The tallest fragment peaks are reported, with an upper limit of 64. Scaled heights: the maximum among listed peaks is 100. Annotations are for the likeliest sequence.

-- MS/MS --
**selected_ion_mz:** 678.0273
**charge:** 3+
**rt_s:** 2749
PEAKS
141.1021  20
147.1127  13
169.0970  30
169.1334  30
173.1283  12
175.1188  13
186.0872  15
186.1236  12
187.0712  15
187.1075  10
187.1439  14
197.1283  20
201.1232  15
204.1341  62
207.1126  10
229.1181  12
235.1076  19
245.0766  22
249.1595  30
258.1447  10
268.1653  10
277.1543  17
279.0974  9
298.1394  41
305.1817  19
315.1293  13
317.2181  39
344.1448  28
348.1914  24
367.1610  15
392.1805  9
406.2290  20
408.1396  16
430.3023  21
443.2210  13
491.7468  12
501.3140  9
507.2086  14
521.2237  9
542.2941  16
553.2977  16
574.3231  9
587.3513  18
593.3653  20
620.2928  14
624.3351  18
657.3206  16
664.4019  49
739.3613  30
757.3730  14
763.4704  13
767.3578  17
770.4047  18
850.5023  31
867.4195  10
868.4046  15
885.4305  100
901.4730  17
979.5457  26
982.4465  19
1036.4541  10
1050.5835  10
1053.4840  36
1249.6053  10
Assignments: {"b9": 885.4305, "y2": 204.1341, "y6": 664.4019, "int(PAE)": 298.1394, "y3": 317.2181, "y8": 850.5023, "int(PA)": 169.0970, "int(YL-CO)": 249.1595, "int(N[Deamidated]LD)": 344.1448, "y9": 979.5457, "int(AYL)": 348.1914, "y4": 430.3023, "int(PA-CO)": 141.1021, "y5": 593.3653, "int(AY)": 235.1076, "b8": 770.4047, "int(YL)": 277.1543, "b6": 542.2941, "b7": 657.3206, "int(N[Deamidated]L-CO)": 201.1232, "b9-NH3": 868.4046, "int(GE)": 187.0712, "b3": 186.0872, "b5": 443.2210, "y7": 763.4704, "b4": 315.1293, "y1": 147.1127, "b10++": 491.7468, "y2-H2O": 186.1236, "int(N[Deamidated]L)": 229.1181, "y2-NH3": 187.1075, "y10": 1050.5835, "b9-H2O": 867.4195, "int(EK)": 258.1447, "int(AY-CO)": 207.1126, "y11++": 574.3231}
Likeliest peptide: GAGEKVN[Deamidated]LDPAESVAYLIGK
Match probability: 99%
Close rivals: none close
Chemical formula: C90H146N22O31
Monoisotopic mass: 2031.0524 Da
Mass error: +3.8 ppm
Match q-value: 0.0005
Species: Roseburia intestinalis
Neutral mass: 2031.060 Da
Order taken from the database: G1-G3

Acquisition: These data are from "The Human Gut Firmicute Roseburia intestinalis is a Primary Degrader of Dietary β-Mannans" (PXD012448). The sample under study is from Roseburia intestinalis L1-82. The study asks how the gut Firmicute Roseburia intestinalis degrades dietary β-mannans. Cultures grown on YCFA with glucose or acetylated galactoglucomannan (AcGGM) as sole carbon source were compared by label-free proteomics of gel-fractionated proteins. Sample details: strain: L1-82; genome: PRJNA30005; medium: YCFA with 0.5% glucose; time: mid-exponential phase. Digestion protease: trypsin. Acquisition: HCD on Q Exactive.